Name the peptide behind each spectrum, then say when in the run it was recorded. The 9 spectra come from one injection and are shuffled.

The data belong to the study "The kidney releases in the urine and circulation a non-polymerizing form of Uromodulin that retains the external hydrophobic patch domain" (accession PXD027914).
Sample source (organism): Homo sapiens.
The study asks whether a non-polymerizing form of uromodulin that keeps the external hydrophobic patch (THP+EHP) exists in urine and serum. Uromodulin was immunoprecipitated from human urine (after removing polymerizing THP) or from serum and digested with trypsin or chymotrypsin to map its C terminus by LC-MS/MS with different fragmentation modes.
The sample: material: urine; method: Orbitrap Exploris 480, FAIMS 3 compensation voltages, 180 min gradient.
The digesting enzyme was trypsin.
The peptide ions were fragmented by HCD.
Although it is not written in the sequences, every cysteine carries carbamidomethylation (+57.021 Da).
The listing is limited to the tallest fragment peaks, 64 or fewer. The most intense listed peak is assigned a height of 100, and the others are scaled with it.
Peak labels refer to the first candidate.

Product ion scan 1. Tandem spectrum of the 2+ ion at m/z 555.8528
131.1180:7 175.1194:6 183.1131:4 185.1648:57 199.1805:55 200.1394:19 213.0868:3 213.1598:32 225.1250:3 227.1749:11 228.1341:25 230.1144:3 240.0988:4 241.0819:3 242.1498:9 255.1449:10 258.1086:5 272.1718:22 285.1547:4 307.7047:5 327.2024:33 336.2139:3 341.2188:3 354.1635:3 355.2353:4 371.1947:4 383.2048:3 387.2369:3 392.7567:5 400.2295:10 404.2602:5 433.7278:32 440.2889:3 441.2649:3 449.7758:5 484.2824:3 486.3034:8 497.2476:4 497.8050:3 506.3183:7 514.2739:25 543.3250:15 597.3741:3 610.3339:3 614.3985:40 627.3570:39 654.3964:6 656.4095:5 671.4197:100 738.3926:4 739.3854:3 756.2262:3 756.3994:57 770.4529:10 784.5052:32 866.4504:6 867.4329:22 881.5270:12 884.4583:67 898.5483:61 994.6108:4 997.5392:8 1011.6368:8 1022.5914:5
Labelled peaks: y_3 +TRK = 404.2602 | y_5 +PI = 614.3985 | y_5++ = 307.7047 | y_6 +G = 671.4197 | y_6++ = 336.2139 | y_7 +L = 784.5052 | y_7++ = 392.7567 | y_8 +N = 898.5483 | y_8++ = 449.7758 | y_9 +L = 1011.6368 | y_9++ = 506.3183 | b_2 +VL = 213.1598 | b_3 +N = 327.2024 | b_4 +L = 440.2889 | y_3-NH3 = 387.2369 | y_5-NH3 = 597.3741 | y_6-NH3 = 654.3964 | y_8-NH3 = 881.5270 | y_8-NH3++ = 441.2649 | y_9-NH3 = 994.6108 | y_9-NH3++ = 497.8050 | a_2 = 185.1648 | internal LN-CO = 200.1394 | internal LN = 228.1341 | internal NLG = 285.1547 | internal LNL = 341.2188
Possible sequences:
1) VLNLGPITRK	99%
Eluted at 37.0 min

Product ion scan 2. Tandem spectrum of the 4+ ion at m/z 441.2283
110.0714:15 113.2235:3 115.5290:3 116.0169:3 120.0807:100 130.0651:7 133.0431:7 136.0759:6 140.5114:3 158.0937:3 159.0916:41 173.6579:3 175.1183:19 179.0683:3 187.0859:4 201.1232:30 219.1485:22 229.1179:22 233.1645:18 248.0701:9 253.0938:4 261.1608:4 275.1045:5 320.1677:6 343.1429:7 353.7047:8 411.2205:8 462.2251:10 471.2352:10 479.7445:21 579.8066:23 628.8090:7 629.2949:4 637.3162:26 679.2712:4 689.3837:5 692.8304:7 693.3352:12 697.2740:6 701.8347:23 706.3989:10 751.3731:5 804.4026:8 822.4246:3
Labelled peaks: y_1 +R = 175.1183 | y_5 = 706.3989 | y_5++ = 353.7047 | y_6++ +D = 411.2205 | y_7++ +H = 479.7445 | y_7+++ = 320.1677 | y_9++ +SI = 579.8066 | y_10++ +D = 637.3162 | y_11++ +E = 701.8347 | y_12++ +V = 751.3731 | b_2 +LF = 261.1608 | b_7 = 804.4026 | b_8++ +H = 471.2352 | y_1-NH3 = 158.0937 | y_5-NH3 = 689.3837 | y_10-NH3++ = 628.8090 | y_11-H2O++ = 692.8304 | y_11-NH3++ = 693.3352 | a_2 = 233.1645 | internal SI = 201.1232 | internal VE = 229.1179 | internal HD = 253.0938 | imm(H) = 110.0714 | imm(F) = 120.0807
Possible sequences:
1) LFVEDSIHDEFVRR	99%
Eluted at 63.5 min

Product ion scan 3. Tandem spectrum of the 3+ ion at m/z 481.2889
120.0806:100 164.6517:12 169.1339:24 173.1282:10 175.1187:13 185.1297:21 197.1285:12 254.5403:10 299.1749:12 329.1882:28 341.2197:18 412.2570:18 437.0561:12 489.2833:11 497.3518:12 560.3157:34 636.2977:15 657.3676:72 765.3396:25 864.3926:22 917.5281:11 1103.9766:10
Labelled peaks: y_1 +R = 175.1187 | y_4 +SNL = 489.2833 | y_5 +A = 560.3157 | y_6 +P = 657.3676 | y_6++ = 329.1882 | y_8 +LF = 917.5281 | b_2 +IA = 185.1297 | b_5 +LGG = 412.2570 | internal ALGG = 299.1749 | internal LGGL = 341.2197 | imm(F) = 120.0806
Possible sequences:
1) IALGGLLFPASNLR	99%
Eluted at 119.4 min

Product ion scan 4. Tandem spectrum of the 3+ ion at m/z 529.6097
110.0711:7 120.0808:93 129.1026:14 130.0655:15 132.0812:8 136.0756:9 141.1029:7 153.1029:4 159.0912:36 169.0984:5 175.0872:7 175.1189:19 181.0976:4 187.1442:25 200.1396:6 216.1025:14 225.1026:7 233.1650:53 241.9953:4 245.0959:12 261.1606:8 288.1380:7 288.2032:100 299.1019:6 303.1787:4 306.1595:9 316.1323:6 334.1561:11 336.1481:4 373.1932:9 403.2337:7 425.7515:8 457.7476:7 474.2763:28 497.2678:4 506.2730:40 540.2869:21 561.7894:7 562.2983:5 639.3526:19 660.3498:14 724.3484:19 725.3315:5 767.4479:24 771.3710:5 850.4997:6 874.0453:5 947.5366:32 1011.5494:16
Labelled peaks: y_1 +R = 175.1189 | y_2 +I = 288.2032 | y_3 +D = 403.2337 | y_4 +H = 540.2869 | y_5 +V = 639.3526 | y_6 +K = 767.4479 | y_7++ +M[Oxidation] = 457.7476 | y_8 +P = 1011.5494 | y_8++ = 506.2730 | b_2 +LF = 261.1606 | y_7-CH4SO++ = 425.7515 | y_8-CH4SO = 947.5366 | y_8-CH4SO++ = 474.2763 | y_8-H2O++ = 497.2678 | y_9-H2O++ = 561.7894 | a_2 = 233.1650 | internal PM[Oxidation] = 245.0959 | internal FW-CO = 306.1595 | internal FW = 334.1561 | internal PM[Oxidation]K = 373.1932 | internal PM[Oxidation]KVHD = 724.3484 | imm(H) = 110.0711 | imm(F) = 120.0808 | imm(W) = 159.0912
Possible sequences:
1) LFWEPM[Oxidation]KVHDIR	99%
Eluted at 51.4 min

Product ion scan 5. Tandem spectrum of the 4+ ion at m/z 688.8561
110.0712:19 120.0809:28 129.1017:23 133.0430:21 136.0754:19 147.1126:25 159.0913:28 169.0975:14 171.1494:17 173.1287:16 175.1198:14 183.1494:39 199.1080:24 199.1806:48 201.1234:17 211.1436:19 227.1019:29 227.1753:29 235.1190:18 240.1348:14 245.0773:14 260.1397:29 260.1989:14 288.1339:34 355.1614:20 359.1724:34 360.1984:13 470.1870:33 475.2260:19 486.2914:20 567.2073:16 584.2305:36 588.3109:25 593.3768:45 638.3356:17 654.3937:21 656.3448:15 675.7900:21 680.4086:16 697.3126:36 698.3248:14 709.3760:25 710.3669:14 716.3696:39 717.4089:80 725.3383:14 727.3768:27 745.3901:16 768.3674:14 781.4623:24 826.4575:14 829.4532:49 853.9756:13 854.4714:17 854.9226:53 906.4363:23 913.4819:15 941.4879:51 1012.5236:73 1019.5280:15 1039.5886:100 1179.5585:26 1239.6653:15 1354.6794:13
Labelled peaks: y_1 +K = 147.1126 | y_2 +L = 260.1989 | y_5 +PHV = 593.3768 | y_6 +S = 680.4086 | y_7 +T = 781.4623 | y_8 +C = 941.4879 | y_9 +A = 1012.5236 | y_11 +NI = 1239.6653 | y_12 +D = 1354.6794 | y_15++ +PEQ = 854.9226 | y_20+++ = 727.3768 | b_2 +TW = 288.1339 | b_3 +A = 359.1724 | b_7 = 745.3901 | y_1-H2O = 129.1017 | b_6-H2O = 656.3448 | b_8-H2O = 826.4575 | b_9-H2O = 913.4819 | a_2 = 260.1397 | internal PEQ = 355.1614 | internal PEQD = 470.1870 | internal PEQDN = 584.2305 | internal PEQDNI = 697.3126 | imm(H) = 110.0712 | imm(C(cam)) = 133.0430 | imm(W) = 159.0913
Possible sequences:
1) TWALTTAVSIPEQDNIACTSPHVLK	99%
Probably co-isolated: IIAATIENAQPILQIDNAR, 3+, precursor 688.72. Ions: y_1 = 175.1198 | b_2 = 227.1753 | y_3 = 360.1984 | y_4 = 475.2260 | y_5 = 588.3109 | y_6 = 716.3696 | y_7 = 829.4532 | y_9 = 1039.5886
Eluted at 102.7 min

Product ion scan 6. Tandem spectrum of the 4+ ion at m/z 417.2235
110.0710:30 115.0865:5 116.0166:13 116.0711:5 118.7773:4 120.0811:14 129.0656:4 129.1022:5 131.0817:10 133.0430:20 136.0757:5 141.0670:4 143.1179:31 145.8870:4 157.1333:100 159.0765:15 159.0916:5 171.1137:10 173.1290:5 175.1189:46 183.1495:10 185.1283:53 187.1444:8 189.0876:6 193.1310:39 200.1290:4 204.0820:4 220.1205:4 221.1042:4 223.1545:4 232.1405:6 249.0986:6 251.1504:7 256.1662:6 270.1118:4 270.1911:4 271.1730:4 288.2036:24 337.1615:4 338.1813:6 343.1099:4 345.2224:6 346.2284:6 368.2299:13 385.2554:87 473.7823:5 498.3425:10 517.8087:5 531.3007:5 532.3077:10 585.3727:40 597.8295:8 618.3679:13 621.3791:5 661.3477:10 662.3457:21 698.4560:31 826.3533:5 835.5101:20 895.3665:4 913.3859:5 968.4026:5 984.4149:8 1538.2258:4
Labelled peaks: y_1 +R = 175.1189 | y_2 +L = 288.2036 | y_3 +P = 385.2554 | y_3++ = 193.1310 | y_4 +L = 498.3425 | y_5 +S = 585.3727 | y_6 +L = 698.4560 | y_7 +H = 835.5101 | y_9++ +AQ = 517.8087 | y_10++ +C = 597.8295 | y_11++ +E = 662.3457 | b_2 +AL = 185.1283 | b_3 +A = 256.1662 | y_2-H2O = 270.1911 | y_2-NH3 = 271.1730 | y_3-NH3 = 368.2299 | y_8-NH3++ = 473.7823 | a_2 = 157.1333 | internal AS-CO = 131.0817 | internal AS-H2O = 141.0670 | internal AS = 159.0765 | internal HL-CO = 223.1545 | internal HL = 251.1504 | internal AQH = 337.1615 | internal HLS = 338.1813 | imm(H) = 110.0710 | imm(C(cam)) = 133.0430
Possible sequences:
1) ALASECAQHLSLPLR	99%
Eluted at 59.1 min

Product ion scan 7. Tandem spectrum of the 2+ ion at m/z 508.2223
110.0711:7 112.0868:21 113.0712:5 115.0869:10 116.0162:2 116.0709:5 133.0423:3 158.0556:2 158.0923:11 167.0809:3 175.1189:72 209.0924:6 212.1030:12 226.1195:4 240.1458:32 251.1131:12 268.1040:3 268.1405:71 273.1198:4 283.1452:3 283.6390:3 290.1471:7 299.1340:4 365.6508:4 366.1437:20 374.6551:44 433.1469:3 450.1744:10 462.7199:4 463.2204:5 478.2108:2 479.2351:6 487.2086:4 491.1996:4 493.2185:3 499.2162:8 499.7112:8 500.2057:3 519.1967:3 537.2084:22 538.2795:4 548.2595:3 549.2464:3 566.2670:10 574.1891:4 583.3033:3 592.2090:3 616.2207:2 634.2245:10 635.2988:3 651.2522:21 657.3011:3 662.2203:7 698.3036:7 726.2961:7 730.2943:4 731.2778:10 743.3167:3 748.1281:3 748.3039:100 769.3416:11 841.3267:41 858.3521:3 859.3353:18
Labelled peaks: y_1 +R = 175.1189 | y_2 +D = 290.1471 | y_3 +C = 450.1744 | y_4 +S = 537.2084 | y_5 +N = 651.2522 | y_6 +P = 748.3039 | y_6++ = 374.6551 | b_2 +[Gln->pyro-Glu]-QR = 268.1405 | b_4 +PN = 479.2351 | b_5 +S = 566.2670 | b_5++ = 283.6390 | b_6 +C = 726.2961 | b_7 +D = 841.3267 | y_1-NH3 = 158.0923 | y_2-NH3 = 273.1198 | y_3-NH3 = 433.1469 | y_4-H2O = 519.1967 | y_5-NH3 = 634.2245 | y_6-H2O = 730.2943 | y_6-NH3 = 731.2778 | y_6-H2O++ = 365.6508 | y_6-NH3++ = 366.1437 | b_2-NH3 = 251.1131 | b_5-H2O = 548.2595 | b_5-NH3 = 549.2464 | a_2 = 240.1458 | a_6 = 698.3036 | parent-H2O++ = 499.2162 | parent-NH3++ = 499.7112 | internal PN = 212.1030 | internal PNS = 299.1340 | internal PNSCD = 574.1891 | imm(R-NH3) = 112.0868 | imm(C(cam)) = 133.0423
Possible sequences:
1) [Gln->pyro-Glu]-QRPNSCDR	99%
Eluted at 10.9 min

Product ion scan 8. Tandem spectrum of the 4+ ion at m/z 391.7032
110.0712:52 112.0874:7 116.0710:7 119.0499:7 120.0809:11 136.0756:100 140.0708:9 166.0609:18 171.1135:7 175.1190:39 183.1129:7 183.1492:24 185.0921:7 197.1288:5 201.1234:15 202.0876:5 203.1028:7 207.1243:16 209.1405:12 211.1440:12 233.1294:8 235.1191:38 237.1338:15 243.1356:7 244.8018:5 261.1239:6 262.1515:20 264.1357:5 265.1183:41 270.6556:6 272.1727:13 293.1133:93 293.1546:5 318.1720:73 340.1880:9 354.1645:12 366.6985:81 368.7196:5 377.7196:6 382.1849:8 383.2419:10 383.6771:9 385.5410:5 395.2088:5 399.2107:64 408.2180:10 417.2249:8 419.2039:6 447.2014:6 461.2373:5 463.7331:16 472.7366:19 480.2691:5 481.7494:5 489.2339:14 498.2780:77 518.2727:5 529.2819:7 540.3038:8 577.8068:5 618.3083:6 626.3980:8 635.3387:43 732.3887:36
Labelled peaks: y_1 +R = 175.1190 | y_2 +S = 262.1515 | y_3 +H = 399.2107 | y_4 +V = 498.2780 | y_5 +H = 635.3387 | y_5++ = 318.1720 | y_6 +P = 732.3887 | y_6++ = 366.6985 | y_6+++ = 244.8018 | y_7++ +T = 417.2249 | b_2 +YE = 293.1133 | b_4 +VP = 489.2339 | y_3-NH3 = 382.1849 | y_4-H2O = 480.2691 | y_5-NH3 = 618.3083 | y_7-H2O++ = 408.2180 | y_8-H2O++ = 472.7366 | y_9-H2O++ = 529.2819 | y_10-H2O++ = 577.8068 | a_2 = 265.1183 | a_4 = 461.2373 | internal PL-CO = 183.1492 | internal VP = 197.1288 | internal PH-CO = 207.1243 | internal HV-CO = 209.1405 | internal PL = 211.1440 | internal PH = 235.1191 | internal HV = 237.1338 | internal LE = 243.1356 | internal PLE = 340.1880 | imm(H) = 110.0712 | imm(R-NH3) = 112.0874 | imm(Y) = 136.0756
Possible sequences:
1) YEVPLETPHVHSR	99%
Eluted at 35.4 min

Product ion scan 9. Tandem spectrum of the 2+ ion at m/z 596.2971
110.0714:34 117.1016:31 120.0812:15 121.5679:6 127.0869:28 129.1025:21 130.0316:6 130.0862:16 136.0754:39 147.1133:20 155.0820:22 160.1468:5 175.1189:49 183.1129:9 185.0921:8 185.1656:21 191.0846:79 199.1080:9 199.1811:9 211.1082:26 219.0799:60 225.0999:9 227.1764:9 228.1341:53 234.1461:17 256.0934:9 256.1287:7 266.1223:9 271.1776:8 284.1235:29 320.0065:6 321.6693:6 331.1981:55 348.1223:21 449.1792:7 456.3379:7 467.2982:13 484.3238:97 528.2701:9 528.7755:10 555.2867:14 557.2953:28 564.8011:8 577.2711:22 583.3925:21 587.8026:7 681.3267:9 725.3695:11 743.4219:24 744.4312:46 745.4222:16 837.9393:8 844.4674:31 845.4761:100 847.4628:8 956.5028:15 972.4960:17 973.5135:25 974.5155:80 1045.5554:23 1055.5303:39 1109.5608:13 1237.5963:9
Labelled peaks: y_1 +R = 175.1189 | y_4 +PVL = 484.3238 | y_5 +V = 583.3925 | y_6 +C = 743.4219 | y_7 +T = 844.4674 | y_8 +E = 973.5135 | b_2 +M[Oxidation]A = 219.0799 | b_3 +E = 348.1223 | y_2-NH3 = 271.1776 | y_4-NH3 = 467.2982 | b_2-CH4SO = 155.0820 | b_3-CH4SO = 284.1235 | a_2 = 191.0846
Possible sequences:
1) M[Oxidation]AETCVPVLR	99%
Eluted at 50.1 min